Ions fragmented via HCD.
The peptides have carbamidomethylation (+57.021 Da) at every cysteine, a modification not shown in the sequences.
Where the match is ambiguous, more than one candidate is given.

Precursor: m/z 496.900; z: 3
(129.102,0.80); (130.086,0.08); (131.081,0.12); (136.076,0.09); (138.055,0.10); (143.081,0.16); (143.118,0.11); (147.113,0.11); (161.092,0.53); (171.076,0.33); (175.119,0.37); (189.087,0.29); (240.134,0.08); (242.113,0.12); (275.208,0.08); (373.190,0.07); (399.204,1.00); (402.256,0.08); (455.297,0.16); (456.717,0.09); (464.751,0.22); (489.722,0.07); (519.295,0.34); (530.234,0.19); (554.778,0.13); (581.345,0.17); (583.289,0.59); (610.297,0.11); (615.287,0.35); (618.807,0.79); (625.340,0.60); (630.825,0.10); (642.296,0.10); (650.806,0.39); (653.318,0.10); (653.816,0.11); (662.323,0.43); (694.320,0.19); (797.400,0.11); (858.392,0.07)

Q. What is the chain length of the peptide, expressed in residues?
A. 13 amino acid residues.

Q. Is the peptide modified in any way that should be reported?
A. Yes. On the peptide: oxidation on M6.

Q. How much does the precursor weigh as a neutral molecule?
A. Mass (neutral) 1487.678 Da, computed as (m/z − 1.00728) × 3.

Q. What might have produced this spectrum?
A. TSAGIM[Oxidation]DHEEARR
Probability: 99%

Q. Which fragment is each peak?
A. a2+ (161.092) | b2-H2O+ (171.076) | y1+ (175.119) | b2+ (189.087) | b3-H2O+ (242.113) | y6++ (399.204) | y3+ (402.256) | y7++ (456.717) | y8++ (530.234) | y10-CH4SO++ (583.289) | y10++ (615.287) | y11-CH4SO++ (618.807) | y11-NH3++ (642.296) | y11++ (650.806) | y12-CH4SO++ (662.323) | y12++ (694.320) | y6+ (797.400)

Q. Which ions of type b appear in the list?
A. b2.